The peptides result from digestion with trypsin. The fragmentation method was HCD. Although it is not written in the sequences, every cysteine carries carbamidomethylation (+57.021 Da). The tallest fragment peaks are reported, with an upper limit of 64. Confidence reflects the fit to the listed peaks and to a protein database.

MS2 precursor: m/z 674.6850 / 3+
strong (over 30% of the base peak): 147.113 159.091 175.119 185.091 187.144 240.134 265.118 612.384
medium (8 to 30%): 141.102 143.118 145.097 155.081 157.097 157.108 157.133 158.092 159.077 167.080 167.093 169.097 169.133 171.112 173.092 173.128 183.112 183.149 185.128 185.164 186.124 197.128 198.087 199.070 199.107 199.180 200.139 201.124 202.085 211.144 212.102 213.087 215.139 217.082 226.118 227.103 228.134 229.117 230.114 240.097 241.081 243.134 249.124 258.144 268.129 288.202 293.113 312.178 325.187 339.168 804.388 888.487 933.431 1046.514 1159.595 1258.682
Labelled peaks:
- y1-H2O, 157.11
- y1-NH3, 158.09
- y1, 175.12
- a2, 265.12
- b2, 293.11
- y6, 804.39
- y7, 933.43
- y8, 1046.51
- y9, 1159.60
- y10, 1258.68
Match: YETIEKVLLEEQEKDR
Est. probability: 0.90
Mods: none
Explained intensity: 23%
Bonds covered: 7 of 15
Precursor neutral mass: 2021.033 Da